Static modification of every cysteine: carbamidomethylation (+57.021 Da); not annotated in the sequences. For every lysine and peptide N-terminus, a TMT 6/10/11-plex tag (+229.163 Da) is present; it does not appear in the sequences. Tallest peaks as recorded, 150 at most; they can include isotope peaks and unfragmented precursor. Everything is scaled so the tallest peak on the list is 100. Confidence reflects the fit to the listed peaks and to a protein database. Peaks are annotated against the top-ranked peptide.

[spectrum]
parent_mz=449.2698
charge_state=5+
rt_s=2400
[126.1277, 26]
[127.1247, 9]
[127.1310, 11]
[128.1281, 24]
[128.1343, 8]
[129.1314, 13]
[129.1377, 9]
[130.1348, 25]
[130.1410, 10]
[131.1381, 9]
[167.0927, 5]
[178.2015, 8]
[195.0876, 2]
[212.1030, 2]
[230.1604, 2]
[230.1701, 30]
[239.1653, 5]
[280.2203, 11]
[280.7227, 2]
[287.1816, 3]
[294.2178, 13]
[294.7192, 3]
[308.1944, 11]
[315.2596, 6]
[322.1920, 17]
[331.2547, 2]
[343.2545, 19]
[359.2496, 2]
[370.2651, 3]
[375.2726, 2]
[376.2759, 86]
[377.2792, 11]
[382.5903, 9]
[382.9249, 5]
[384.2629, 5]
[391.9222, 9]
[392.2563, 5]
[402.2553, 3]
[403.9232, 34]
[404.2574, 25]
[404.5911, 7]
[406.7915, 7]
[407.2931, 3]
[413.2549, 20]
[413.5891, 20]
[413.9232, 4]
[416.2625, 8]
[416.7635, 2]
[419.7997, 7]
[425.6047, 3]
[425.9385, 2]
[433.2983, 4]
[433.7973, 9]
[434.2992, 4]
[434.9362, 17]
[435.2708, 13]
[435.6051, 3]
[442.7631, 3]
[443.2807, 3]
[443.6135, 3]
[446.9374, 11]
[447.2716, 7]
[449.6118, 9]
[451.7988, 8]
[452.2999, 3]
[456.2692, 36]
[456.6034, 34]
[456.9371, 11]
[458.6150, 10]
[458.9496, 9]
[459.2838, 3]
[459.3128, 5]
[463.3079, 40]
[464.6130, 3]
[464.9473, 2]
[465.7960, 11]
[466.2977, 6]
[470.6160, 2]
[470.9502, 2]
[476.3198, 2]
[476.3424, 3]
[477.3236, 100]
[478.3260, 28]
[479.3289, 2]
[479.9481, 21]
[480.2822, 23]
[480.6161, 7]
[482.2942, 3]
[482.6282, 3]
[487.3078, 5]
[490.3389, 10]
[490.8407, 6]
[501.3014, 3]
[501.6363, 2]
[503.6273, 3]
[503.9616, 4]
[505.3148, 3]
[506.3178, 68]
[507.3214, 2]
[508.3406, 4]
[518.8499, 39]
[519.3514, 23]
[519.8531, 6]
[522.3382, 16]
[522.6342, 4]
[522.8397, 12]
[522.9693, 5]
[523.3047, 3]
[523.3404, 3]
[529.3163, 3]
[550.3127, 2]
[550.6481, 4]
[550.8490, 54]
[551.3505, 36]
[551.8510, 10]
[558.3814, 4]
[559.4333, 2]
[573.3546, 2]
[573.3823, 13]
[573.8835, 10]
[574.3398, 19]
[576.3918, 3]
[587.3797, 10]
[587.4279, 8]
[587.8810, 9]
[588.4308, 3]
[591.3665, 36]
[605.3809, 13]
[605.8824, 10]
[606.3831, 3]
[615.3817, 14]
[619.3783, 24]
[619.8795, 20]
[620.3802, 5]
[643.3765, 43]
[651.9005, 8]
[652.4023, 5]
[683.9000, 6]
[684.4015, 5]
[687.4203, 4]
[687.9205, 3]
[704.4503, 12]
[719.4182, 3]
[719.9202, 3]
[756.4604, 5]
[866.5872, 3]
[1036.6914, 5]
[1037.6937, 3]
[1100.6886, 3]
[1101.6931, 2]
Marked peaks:
376.2759	y1 +K
477.3236	y2 +T
239.1653	y2^2
576.3918	y3 +V
587.4279	b1 +K
294.2178	b1^2
416.2625	b3^2 +PM[+15.9949]
465.7960	b4^2 +V
522.3382	b5^2 +L
1100.6886	b6 +G
550.8490	b6^2
619.3783	b7^2 +H
413.2549	b7^3
683.9000	b8^2 +E
456.2692	b8^3
719.4182	b9^2 +A
479.9481	b9^3
503.6273	b10^3 +A
522.6342	b11^3 +G
359.2496	y1-17
459.3128	y2-18
230.1604	y2-18^2
558.3814	y3-18
866.5872	b4-64
1036.6914	b6-64
559.4333	a1
230.1701	whole tag
126.1277	reporter
127.1247	reporter
127.1310	reporter
128.1281	reporter
128.1343	reporter
129.1314	reporter
129.1377	reporter
130.1348	reporter
130.1410	reporter
131.1381	reporter
294.7192	b1^2 iso1
377.2792	y1 iso1
413.5891	b7^3 iso1
413.9232	b7^3 iso2
416.7635	b3^2 iso1
456.6034	b8^3 iso1
456.9371	b8^3 iso2
466.2977	b4^2 iso1
478.3260	y2 iso1
479.3289	y2 iso2
480.2822	b9^3 iso1
480.6161	b9^3 iso2
503.9616	b10^3 iso1
522.8397	b5^2 iso1
522.9693	b11^3 iso1
523.3047	b11^3 iso2
523.3404	b5^2 iso2
551.3505	b6^2 iso1
551.8510	b6^2 iso2
588.4308	b1 iso1
619.8795	b7^2 iso1
620.3802	b7^2 iso2
684.4015	b8^2 iso1
719.9202	b9^2 iso1
1037.6937	b6-64 iso1
1101.6931	b6 iso1
Top candidate: KPM[+15.9949]VLGHEAAGTVTK
Match confidence: very strong, 99%
Could also be: none
PTMs: oxidation on M3; Theoretical neutral mass: 2241.3124 Da; Precursor mass error: +0.1 ppm; Backbone bonds with an ion: 13 of 14; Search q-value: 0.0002

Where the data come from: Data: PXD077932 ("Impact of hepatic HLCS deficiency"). The specimen is from Mus musculus. Experimental condition: run type: fraction series; material: liver; genotype: Hlcs floxed; time: 24 h fasted; tmt mix: eGFP-injected control and iCre-injected Hlcs liver knockout; fraction: 11. Enzymatic digestion was performed using trypsin. Fragmentation was carried out by HCD, with Orbitrap Fusion Lumos as the instrument.